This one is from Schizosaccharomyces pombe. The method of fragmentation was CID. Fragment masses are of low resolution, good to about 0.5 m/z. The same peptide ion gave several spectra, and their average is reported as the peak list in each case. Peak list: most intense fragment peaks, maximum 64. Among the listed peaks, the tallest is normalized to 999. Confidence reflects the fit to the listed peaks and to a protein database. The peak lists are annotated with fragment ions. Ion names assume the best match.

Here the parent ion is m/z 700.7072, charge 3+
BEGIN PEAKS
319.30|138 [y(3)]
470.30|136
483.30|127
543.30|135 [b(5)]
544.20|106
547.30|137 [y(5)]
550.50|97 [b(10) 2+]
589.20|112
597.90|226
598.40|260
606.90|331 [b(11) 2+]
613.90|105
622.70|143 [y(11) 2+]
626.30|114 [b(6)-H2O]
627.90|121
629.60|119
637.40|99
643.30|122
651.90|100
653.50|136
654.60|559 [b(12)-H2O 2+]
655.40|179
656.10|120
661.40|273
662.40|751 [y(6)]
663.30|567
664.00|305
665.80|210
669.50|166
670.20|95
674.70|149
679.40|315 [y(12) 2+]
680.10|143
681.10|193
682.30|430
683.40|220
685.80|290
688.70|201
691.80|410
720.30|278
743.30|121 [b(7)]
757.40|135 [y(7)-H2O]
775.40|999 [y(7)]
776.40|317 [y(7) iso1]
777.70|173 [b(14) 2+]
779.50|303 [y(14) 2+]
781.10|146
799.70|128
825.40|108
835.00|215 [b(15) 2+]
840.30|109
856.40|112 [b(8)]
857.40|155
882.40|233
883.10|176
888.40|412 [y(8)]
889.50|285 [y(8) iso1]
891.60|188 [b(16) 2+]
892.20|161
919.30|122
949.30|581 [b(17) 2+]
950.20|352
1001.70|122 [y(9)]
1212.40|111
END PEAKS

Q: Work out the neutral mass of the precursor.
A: 2099.100 Da, where the mass equals 3 times (m/z − 1.00728).

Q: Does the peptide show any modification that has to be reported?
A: No, none to report.

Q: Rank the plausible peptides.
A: DKDALTVLNELLIDDIDGK
Probability: 99%
Other candidates: none close

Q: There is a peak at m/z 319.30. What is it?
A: m/z 319.30 is y(3): the last 3 residues (DGK), charge 1+.

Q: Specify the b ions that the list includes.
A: b5, b7, b8, b10, b11, b14, b15, b16 and b17.

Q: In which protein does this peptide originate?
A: E3 ubiquitin-protein ligase listerin (rkr1, O74349), residues 948 to 966.